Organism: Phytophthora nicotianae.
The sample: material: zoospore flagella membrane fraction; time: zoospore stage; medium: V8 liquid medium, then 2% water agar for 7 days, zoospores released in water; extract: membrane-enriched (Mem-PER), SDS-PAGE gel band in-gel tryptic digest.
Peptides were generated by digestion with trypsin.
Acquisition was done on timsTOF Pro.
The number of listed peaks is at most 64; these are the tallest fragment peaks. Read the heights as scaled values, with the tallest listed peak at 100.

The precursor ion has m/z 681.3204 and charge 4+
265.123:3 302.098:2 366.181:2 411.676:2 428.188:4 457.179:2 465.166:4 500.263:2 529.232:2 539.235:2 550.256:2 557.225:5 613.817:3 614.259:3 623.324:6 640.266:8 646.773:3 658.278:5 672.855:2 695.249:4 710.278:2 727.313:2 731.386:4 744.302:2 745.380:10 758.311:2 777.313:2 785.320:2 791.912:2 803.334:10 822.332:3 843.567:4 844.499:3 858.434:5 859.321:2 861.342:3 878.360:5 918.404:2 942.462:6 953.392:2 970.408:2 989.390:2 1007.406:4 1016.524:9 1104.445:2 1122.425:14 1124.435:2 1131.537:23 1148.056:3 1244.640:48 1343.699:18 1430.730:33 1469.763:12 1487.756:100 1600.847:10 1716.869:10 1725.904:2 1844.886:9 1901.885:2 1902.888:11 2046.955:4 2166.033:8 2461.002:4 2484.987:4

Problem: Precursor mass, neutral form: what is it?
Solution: In daltons, 2721.252, from (m/z − 1.00728) × 4.

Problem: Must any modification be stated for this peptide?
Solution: Modifications to report: none.

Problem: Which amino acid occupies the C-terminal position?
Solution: Lysine, i.e. K.

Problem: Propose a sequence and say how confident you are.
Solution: TYYETYGEDLGSVLDGDLHGDFKK [secure]

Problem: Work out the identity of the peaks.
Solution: 731.39 y6+, 1016.52 y9+, 1131.54 y10+, 1244.64 y11+, 1343.70 y12+, 1430.73 y13+, 1487.76 y14+, 1600.85 y15+, 858.43 y16++, 1844.89 y17+, 2166.03 y20+, 1148.06 y21++, 265.12 b2+, 428.19 b3+, 557.23 b4+, 658.28 b5+, 878.36 b7+, 1007.41 b8+, 1122.43 b9+, 942.46 y8-NH3+, 613.82 y11-H2O++, 1469.76 y14-H2O+, 791.91 y15-H2O++, 2046.96 y19-H2O+, 640.27 b5-H2O+, 803.33 b6-H2O+, 989.39 b8-H2O+, 529.23 a4+, 302.10 GED internal, 366.18 DLH internal, 465.17 YGED internal

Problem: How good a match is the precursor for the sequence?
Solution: Calculation gives m/z 681.3184, hence an error of +2.9 ppm.

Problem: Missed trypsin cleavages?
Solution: The peptide has 1, after K23.